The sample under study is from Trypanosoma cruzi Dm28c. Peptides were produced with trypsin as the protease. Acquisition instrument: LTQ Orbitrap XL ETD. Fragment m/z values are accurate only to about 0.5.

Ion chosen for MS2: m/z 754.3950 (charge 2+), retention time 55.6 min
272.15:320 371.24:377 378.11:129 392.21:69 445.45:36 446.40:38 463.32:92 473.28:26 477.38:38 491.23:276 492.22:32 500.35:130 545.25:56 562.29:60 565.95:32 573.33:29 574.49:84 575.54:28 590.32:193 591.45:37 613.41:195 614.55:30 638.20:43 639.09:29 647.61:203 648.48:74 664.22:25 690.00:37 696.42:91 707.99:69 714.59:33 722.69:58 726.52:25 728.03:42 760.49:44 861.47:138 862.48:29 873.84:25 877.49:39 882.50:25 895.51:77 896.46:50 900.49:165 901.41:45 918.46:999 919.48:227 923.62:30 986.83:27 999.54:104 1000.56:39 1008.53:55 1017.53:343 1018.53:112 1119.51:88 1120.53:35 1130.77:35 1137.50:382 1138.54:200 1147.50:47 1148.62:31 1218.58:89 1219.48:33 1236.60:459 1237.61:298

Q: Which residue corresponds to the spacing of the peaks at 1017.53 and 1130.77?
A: The residue mass of leucine or isoleucine (L/I) is 113.08, which matches the gap of 113.24.

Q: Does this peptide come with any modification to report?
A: Yes. What should be reported: oxidation on M8.

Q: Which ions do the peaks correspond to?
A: {"272.15": "y(2) +PR", "371.24": "y(3) +V", "500.35": "y(4) +E", "613.41": "y(5) +I", "760.49": "y(6) +M[+15.9949]", "861.47": "y(7) +T", "918.46": "y(8) +G", "1017.53": "y(9) +V", "1130.77": "y(10) +I", "565.95": "y(10)++", "647.61": "y(11)++ +Y", "378.11": "b(3) +VDY", "491.23": "b(4) +I", "590.32": "b(5) +V", "895.51": "b(8) +GTM[+15.9949]", "1008.53": "b(9) +I", "1137.50": "b(10) +E", "1236.60": "b(11) +V", "900.49": "y(8)-H2O", "999.54": "y(9)-H2O", "473.28": "b(4)-H2O", "573.33": "b(5)-NH3", "877.49": "b(8)-H2O", "1119.51": "b(10)-H2O", "1218.58": "b(11)-H2O", "463.32": "a(4)", "562.29": "a(5)", "492.22": "b(4) M+1", "591.45": "b(5) M+1", "614.55": "y(5) M+1", "862.48": "y(7) M+1", "896.46": "b(8) M+1", "919.48": "y(8) M+1", "1018.53": "y(9) M+1", "1120.53": "b(10)-H2O M+1", "1138.54": "b(10) M+1", "1219.48": "b(11)-H2O M+1", "1237.61": "b(11) M+1"}

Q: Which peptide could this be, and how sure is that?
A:
* VDYIVGTM[+15.9949]IEVPR	firm, 99%